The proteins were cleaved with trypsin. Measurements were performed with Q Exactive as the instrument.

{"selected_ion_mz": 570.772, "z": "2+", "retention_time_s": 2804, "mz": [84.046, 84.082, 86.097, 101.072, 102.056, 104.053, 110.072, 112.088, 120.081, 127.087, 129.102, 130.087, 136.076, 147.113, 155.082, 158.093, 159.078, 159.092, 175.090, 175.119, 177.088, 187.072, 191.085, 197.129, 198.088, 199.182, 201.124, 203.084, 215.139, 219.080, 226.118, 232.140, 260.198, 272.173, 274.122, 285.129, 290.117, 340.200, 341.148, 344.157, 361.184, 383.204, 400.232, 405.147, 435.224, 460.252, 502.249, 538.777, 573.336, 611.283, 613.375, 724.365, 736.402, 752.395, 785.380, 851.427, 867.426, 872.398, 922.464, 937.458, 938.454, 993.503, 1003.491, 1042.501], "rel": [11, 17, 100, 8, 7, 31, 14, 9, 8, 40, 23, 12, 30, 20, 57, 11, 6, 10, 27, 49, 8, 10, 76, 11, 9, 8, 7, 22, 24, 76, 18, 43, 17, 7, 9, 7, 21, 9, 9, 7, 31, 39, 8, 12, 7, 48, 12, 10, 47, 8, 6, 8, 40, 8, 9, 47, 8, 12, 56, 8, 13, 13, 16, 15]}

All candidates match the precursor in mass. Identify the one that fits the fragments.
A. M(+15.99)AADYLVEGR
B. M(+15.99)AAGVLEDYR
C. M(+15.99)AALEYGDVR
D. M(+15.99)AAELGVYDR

M(+15.99)AADYLVEGR, option A. In terms of matched b and y ions, the counts are 12 for A, 6 for B, 6 for C and 6 for D.

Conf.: very high
Fragment assignments: imm E-H2O at 84.046 | imm L/I at 86.097 | imm E at 102.056 | imm M at 104.053 | imm R-NH3 at 112.088 | imm Y at 136.076 | b2-CH4SO at 155.082 | y1-NH3 at 158.093 | int(AD-CO) at 159.078 | y1 at 175.119 | int(AD) at 187.072 | a2 at 191.085 | b2 at 219.080 | b3-CH4SO at 226.118 | y2 at 232.140 | b3 at 290.117 | b4-CH4SO at 341.148 | y3-NH3 at 344.157 | y3 at 361.184 | b4 at 405.147 | y4 at 460.252 | prec-CH4SO^2 at 538.777 | y5 at 573.336 | y6 at 736.402 | y7 at 851.427 | y8 at 922.464 | y9 at 993.503